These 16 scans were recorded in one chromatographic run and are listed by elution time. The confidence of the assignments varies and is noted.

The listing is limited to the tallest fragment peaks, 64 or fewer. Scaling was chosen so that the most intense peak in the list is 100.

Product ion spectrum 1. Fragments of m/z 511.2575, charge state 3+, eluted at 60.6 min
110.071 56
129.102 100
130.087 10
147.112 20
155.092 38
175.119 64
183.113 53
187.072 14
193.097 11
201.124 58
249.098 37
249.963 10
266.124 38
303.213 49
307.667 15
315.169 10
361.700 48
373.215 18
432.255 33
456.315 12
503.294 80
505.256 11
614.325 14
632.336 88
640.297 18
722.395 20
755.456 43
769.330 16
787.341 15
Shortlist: {"EVDKADELEAEKR": 0.99}
What each peak is: y1 at 175.119, y2 at 303.213, y3 at 432.255, y4 at 503.294, y5 at 632.336, y6^2+ at 373.215, b7 at 787.341, y5-H2O at 614.325, y5-H2O^2+ at 307.667, b6-H2O at 640.297, b7-H2O at 769.330, a2 at 201.124, parent-H2O^3+ at 505.256, internal AD at 187.072

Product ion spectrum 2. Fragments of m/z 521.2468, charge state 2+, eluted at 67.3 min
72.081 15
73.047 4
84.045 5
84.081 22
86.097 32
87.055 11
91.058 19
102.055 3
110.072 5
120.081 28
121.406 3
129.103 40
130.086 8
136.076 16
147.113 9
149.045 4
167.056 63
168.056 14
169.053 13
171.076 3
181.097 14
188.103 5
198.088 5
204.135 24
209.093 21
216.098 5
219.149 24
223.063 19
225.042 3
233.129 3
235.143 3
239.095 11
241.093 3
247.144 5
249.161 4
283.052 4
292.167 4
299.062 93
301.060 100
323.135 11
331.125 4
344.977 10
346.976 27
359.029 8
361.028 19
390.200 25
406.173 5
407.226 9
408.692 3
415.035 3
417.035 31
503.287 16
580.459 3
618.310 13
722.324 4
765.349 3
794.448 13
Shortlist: {"[Gln->pyro-Glu]-QPNTDLGEGK": 0.99}
What each peak is: y1 at 147.113, y2 at 204.135, y4 at 390.200, y5 at 503.287, y6 at 618.310, b2 at 209.093, b3 at 323.135, y1-H2O at 129.103, y1-NH3 at 130.086, y8-NH3^2+ at 408.692, b4-H2O at 406.173, a1 at 84.045, a2 at 181.097, internal NTD at 331.125, K-NH3 immonium at 84.081, L/I immonium at 86.097, N immonium at 87.055, E immonium at 102.055

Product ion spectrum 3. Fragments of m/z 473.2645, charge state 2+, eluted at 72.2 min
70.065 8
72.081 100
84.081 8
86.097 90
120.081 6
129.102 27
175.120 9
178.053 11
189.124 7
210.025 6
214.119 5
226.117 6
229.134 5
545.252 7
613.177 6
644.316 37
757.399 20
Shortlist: {"KAGGAC[Carbamidomethyl]VLVA": 0.90}
What each peak is: y2 at 189.124, b6 at 545.252, b7 at 644.316, b8 at 757.399, V immonium at 72.081, K-NH3 immonium at 84.081, L/I immonium at 86.097

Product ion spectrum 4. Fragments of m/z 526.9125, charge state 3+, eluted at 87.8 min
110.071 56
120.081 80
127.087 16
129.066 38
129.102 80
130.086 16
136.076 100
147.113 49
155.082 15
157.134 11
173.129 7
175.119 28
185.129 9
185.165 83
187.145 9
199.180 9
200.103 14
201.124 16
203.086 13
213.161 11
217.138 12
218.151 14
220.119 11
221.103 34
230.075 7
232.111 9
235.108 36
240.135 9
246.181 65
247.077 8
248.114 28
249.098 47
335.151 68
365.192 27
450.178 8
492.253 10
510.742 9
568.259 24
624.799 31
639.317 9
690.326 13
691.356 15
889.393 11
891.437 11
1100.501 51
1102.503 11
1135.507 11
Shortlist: {"AGAMLDEAEKLDC[Carbamidomethyl]R": 0.99}
What each peak is: y1 at 175.119, y2 at 335.151, y3 at 450.178, y5 at 691.356, y7 at 891.437, y8^2+ at 510.742, y9 at 1135.507, y9^2+ at 568.259, y10^2+ at 624.799, y11^2+ at 690.326, b2 at 129.066, b3 at 200.103

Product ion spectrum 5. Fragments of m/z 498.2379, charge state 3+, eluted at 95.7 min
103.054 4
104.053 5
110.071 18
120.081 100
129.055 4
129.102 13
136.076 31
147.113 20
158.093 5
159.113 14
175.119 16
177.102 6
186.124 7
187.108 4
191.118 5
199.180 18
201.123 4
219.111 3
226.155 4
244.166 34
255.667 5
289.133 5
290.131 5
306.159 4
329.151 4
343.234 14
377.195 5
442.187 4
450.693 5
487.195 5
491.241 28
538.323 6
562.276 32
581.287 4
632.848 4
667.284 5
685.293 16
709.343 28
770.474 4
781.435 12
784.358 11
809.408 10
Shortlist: {"TPHSDFVFANAMR": 0.99}
What each peak is: y1 at 175.119, y2 at 306.159, y3 at 377.195, y4 at 491.241, y5 at 562.276, y6 at 709.343, b6 at 685.293, b7 at 784.358, y1-NH3 at 158.093, y2-NH3 at 289.133, b6-H2O at 667.284, internal FA-CO at 191.118, internal FA at 219.111, internal HSDF at 487.195, M immonium at 104.053, H immonium at 110.071, F immonium at 120.081

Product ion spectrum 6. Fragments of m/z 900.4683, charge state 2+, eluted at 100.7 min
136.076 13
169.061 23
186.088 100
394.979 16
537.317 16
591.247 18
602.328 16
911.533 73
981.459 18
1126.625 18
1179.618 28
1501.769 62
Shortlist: {"GQLPDYSQPIVLNAER": 0.90}
What each peak is: y5 at 602.328, y8 at 911.533, y10 at 1126.625, y13 at 1501.769, b2 at 186.088, b2-NH3 at 169.061, internal PDYSQ at 591.247, Y immonium at 136.076

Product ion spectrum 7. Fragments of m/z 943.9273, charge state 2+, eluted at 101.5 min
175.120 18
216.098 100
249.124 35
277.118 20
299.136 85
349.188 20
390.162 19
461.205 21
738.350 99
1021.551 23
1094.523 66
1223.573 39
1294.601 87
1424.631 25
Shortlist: {"NTTFEAEGGELPYEAMK": 0.90}
What each peak is: y3 at 349.188, y6 at 738.350, y10 at 1094.523, y11 at 1223.573, y12 at 1294.601, b2 at 216.098, y4-NH3 at 461.205, b3-H2O at 299.136, internal TF at 249.124, internal FE at 277.118

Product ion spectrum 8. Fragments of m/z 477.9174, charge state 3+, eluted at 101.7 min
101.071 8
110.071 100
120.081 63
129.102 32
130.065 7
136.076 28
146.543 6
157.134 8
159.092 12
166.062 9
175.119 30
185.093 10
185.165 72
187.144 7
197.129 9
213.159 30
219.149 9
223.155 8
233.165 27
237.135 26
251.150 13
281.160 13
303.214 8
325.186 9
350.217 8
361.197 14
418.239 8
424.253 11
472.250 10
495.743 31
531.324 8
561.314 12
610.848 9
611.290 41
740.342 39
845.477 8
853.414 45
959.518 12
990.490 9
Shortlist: {"QTIVHLESYWR": 0.99}
What each peak is: y1 at 175.119, y2 at 361.197, y4 at 611.290, y5 at 740.342, y6 at 853.414, y7 at 990.490, y7^2+ at 495.743, b3-H2O at 325.186, b4-H2O at 424.253, b5-H2O at 561.314, b5-H2O^2+ at 281.160, a1 at 101.071, parent-NH3^3+ at 472.250, internal IV-CO at 185.165, internal IV at 213.159, internal HL-CO at 223.155, internal VH at 237.135, internal HL at 251.150, internal IVH at 350.217, H immonium at 110.071, Y immonium at 136.076, W immonium at 159.092

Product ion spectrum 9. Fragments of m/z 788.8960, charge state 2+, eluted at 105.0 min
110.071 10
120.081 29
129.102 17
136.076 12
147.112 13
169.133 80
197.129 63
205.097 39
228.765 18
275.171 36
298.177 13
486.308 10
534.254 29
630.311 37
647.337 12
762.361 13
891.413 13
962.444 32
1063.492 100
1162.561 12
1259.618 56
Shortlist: {"FGLPVTAEDLGSDGAK": 0.99}
What each peak is: y1 at 147.112, y3 at 275.171, y6 at 534.254, y7 at 647.337, y8 at 762.361, y9 at 891.413, y10 at 962.444, y11 at 1063.492, y12 at 1162.561, y13 at 1259.618, y13^2+ at 630.311, b2 at 205.097, y1-H2O at 129.102, internal PV-CO at 169.133, internal PV at 197.129, internal PVT at 298.177, F immonium at 120.081

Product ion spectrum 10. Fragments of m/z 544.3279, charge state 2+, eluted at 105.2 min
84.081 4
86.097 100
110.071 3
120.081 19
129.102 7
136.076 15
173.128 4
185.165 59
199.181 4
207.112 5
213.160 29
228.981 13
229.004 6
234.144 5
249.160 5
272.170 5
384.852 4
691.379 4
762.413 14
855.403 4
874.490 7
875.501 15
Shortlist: {"VLIAAC[Carbamidomethyl]ILSK": 0.90}
What each peak is: y2 at 234.144, y6 at 691.379, y7 at 762.413, y8 at 875.501, b2 at 213.160, y1-H2O at 129.102, a2 at 185.165, K-NH3 immonium at 84.081, L/I immonium at 86.097

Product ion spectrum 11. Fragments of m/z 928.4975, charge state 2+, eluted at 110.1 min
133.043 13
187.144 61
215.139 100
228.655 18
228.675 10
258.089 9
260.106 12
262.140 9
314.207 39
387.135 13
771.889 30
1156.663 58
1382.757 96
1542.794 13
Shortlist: {"TLVC[Carbamidomethyl]PEPTQLATLAVDK": 0.90}
What each peak is: y2 at 262.140, y11 at 1156.663, y13 at 1382.757, y14 at 1542.794, y14^2+ at 771.889, b2 at 215.139, b3 at 314.207, a2 at 187.144, internal C[Carbamidomethyl]P at 258.089, internal VC[Carbamidomethyl] at 260.106, internal C[Carbamidomethyl]PE at 387.135, C(cam) immonium at 133.043

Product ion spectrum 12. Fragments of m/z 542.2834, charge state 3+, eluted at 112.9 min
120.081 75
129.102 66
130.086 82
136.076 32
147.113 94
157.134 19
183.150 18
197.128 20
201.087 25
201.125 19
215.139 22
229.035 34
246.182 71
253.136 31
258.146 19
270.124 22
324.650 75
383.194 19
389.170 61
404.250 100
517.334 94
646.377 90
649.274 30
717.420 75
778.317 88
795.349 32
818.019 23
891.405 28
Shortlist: {"QWVHDELAELSAVK": 0.99}
What each peak is: y1 at 147.113, y2 at 246.182, y4 at 404.250, y5 at 517.334, y6 at 646.377, y7 at 717.420, b6 at 795.349, y1-H2O at 129.102, y1-NH3 at 130.086, b5-NH3 at 649.274, b5-H2O^2+ at 324.650, b6-NH3 at 778.317, b6-H2O^2+ at 389.170, b7-NH3 at 891.405, internal AE at 201.087, internal LS at 201.125, internal SAV at 258.146

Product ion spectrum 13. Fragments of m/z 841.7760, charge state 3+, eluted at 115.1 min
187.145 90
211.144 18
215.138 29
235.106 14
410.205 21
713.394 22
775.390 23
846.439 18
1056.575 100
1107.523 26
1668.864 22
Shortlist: {"TINPATEKPIC[Carbamidomethyl]ELPLATVADVDR": 0.60}
What each peak is: y7 at 775.390, y8 at 846.439, y10 at 1056.575, y15 at 1668.864, b2 at 215.138, a2 at 187.145, internal PI at 211.144

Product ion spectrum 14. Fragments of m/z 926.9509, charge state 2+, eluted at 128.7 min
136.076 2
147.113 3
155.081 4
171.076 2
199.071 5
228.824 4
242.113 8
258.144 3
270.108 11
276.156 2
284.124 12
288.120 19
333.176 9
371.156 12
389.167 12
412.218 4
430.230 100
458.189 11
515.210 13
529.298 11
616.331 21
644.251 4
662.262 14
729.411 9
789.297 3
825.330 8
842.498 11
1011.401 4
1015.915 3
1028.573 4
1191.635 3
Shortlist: {"[Acetyl]-SSATSGEYWLISVPGEK": 0.99}
What each peak is: y1 at 147.113, y2 at 276.156, y3 at 333.176, y4 at 430.230, y5 at 529.298, y6 at 616.331, y7 at 729.411, y8 at 842.498, y9 at 1028.573, y10 at 1191.635, b3 at 288.120, b4 at 389.167, b7 at 662.262, b8 at 825.330, b9 at 1011.401, y2-H2O at 258.144, y4-H2O at 412.218, b2-H2O at 199.071, b3-H2O at 270.108, b4-H2O at 371.156, b5-H2O at 458.189, b6-H2O at 515.210, b7-H2O at 644.251, internal PG at 155.081, internal PGE at 284.124, Y immonium at 136.076

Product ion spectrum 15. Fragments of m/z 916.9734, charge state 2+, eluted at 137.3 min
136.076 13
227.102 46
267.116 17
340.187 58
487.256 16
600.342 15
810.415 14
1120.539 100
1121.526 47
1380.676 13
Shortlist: {"LPEIFIPETADVFEGR": 0.90}
What each peak is: y10 at 1120.539, y12 at 1380.676, b3 at 340.187, b5 at 600.342, internal PE at 227.102, internal PEIF at 487.256

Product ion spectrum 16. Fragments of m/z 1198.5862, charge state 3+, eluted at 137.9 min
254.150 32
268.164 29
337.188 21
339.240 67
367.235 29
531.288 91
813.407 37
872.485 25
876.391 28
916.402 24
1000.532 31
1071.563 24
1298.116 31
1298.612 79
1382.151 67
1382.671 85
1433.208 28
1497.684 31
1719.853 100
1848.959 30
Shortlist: {"VGPLSFETPAPGEMAFDKPYSEATAQLIDQEVR": 0.90}
What each peak is: y4 at 531.288, y7 at 872.485, y8 at 1000.532, y9 at 1071.563, y15 at 1719.853, y23^2+ at 1298.116, y25^2+ at 1382.151, b3 at 254.150, b4 at 367.235, b8-H2O at 813.407, a4 at 339.240, internal GPL at 268.164, y23^2+ 13C at 1298.612

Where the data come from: Taxonomy: Caenorhabditis elegans. Young adult worms sonicated in PTS buffer; biotinylated proteins enriched on streptavidin agarose; reduced, alkylated, trypsin digested, detergent removed, C18 desalted. Conditions of this sample: material: whole animals, neuronal proteins labelled by TurboID; genotype: pan-neuronal pkc-1(A160E) gain of function; pan-neuronal TurboID; time: young adult; extract: streptavidin-enriched proteins, total peptides. The proteins were cleaved with trypsin. Fragmentation by HCD; spectra measured on Q Exactive HF.